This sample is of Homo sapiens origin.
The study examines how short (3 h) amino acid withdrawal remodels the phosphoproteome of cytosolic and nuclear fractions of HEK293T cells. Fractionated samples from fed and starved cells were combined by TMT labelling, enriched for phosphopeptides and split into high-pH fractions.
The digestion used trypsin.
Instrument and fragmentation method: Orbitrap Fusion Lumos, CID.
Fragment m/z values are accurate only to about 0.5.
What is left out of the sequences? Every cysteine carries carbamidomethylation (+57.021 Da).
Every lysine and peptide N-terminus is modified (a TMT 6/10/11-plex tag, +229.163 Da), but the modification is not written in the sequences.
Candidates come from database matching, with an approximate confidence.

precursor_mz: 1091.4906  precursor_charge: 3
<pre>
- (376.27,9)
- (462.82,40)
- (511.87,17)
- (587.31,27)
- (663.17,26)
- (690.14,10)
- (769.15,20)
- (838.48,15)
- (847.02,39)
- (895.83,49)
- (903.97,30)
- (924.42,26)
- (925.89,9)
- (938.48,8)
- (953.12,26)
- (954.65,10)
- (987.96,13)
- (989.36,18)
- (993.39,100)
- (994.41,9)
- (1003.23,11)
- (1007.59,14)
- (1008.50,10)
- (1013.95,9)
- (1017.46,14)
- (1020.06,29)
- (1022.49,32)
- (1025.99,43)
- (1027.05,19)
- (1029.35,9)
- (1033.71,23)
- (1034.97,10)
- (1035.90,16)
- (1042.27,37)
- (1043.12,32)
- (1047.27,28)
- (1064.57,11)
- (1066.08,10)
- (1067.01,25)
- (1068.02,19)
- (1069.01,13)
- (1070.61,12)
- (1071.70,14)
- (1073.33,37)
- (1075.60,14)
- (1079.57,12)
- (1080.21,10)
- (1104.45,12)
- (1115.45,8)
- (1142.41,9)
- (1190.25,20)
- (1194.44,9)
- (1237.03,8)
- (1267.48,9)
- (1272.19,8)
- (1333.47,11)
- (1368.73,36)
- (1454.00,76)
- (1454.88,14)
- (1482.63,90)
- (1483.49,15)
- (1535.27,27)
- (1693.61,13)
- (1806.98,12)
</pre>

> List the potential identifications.
NDQDTWDYTNPNLSGQGDPGS(+79.97)NPNK, probability 0.99

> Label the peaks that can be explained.
376.27 [y1], 1022.49 [y7], 511.87 [y7++], 1194.44 [y9], 895.83 [y15++], 953.12 [y16++], 1142.41 [y19++], 989.36 [b6], 1104.45 [b7], 1267.48 [b8], 1368.73 [b9], 1482.63 [b10], 903.97 [b13++], 924.42 [y7-H3PO4], 462.82 [y7-H3PO4++], 954.65 [y17-H3PO4++], 938.48 [b14-H2O++], 587.31 [b3 or y3], 838.48 [b12-H2O++ or y14-H2O++], 1693.61 [b12 or y14], 1806.98 [y16-H3PO4 or b13], 1483.49 [b10 isotope]

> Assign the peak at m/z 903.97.
The identity of the m/z 903.97 peak is b13++: the first 13 residues (NDQDTWDYTNPNL), charge 2+.

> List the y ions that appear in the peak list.
y1, y7, y9, y15, y16 and y19.

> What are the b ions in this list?
b6, b7, b8, b9, b10 and b13.